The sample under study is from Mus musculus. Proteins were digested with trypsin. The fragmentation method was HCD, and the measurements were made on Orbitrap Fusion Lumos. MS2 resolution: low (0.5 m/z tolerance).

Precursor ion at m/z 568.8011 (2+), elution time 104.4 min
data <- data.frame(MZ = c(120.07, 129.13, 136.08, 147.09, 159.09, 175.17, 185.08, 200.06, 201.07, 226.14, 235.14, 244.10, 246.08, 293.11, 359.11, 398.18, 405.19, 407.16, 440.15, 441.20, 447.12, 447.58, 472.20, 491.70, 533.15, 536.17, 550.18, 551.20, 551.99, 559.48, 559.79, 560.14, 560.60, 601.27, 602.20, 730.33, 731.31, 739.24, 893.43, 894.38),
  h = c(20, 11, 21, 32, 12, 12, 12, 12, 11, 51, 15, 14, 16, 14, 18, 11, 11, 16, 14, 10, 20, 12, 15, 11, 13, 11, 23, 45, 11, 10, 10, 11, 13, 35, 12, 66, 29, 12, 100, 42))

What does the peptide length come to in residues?
A total of 10 residues.

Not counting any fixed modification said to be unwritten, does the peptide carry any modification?
None.

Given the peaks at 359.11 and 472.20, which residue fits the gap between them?
For a gap of 113.09, the match is leucine or isoleucine (L/I), with residue mass 113.08.

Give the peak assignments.
136.08 = imm Y | 175.17 = y1 | 226.14 = b3-H2O | 244.10 = b3 | 246.08 = y2 | 359.11 = y3 | 407.16 = b4 | 447.12 = y7++ | 472.20 = y4 | 536.17 = b5 | 559.79 = p-H2O++ | 601.27 = y5 | 602.20 = y5 iso1 | 730.33 = y6 | 731.31 = y6 iso1 | 893.43 = y7 | 894.38 = y7 iso1

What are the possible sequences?
GSVYEELLAR
Probability correct: 99%

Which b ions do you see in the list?
b3, b4 and b5.

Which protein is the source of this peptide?
Nesprin-2 (Syne2, Q6ZWQ0), residues 773 to 782.